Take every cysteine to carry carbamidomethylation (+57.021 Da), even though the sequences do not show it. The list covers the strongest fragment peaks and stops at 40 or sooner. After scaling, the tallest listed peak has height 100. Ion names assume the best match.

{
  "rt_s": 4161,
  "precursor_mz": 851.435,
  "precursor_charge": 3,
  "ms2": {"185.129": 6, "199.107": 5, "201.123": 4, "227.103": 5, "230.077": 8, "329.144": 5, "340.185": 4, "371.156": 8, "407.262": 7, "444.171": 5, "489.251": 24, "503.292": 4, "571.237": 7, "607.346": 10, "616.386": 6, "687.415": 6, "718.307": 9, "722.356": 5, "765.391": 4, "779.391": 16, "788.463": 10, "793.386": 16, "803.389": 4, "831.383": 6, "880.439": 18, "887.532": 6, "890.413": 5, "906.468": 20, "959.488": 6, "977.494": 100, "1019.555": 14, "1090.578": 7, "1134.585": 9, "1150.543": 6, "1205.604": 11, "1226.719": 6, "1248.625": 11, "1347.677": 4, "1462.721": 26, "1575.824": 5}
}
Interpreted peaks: 407.262 = y3; 607.346 = y5; 779.391 = y7; 880.439 = y8; 977.494 = y9; 489.251 = y9^2; 1090.578 = y10; 1205.604 = y11; 185.129 = b2; 793.386 = b7; 906.468 = b8; 1019.555 = b9; 1134.585 = b10; 1248.625 = b11; 1347.677 = b12; 1462.721 = b13; 959.488 = y9-H2O; 765.391 = a7; 199.107 = internal-PT; 230.077 = internal-DN; 329.144 = internal-DNV; 371.156 = internal-PTGD; 444.171 = internal-DNVD; 571.237 = internal-PTGDAE
Best match: LAQDDLHIIDNVDIPTGDAEFLK
Confidence in the match: very high, 99%
PTMs: none
Chemical formula: C113H178N28O39
Monoisotopic mass: 2551.2806 Da
Backbone bonds with an ion: 13 of 22
Organism: Drosophila melanogaster
Stretches of unproven order: L1-A2, Q3-H7, G17-D18, A19-E20, F21-K23

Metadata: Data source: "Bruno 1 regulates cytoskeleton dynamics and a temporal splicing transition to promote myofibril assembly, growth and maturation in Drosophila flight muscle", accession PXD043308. The sample was taken from Drosophila melanogaster. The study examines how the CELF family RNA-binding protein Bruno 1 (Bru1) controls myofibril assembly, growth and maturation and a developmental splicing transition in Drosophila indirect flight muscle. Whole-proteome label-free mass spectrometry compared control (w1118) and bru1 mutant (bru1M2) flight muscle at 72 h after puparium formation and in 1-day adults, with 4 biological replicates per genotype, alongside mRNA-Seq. Sample details: material: flight muscle. Enzyme used for proteolysis: trypsin. MS2 spectra: HCD, acquired on Q Exactive HF.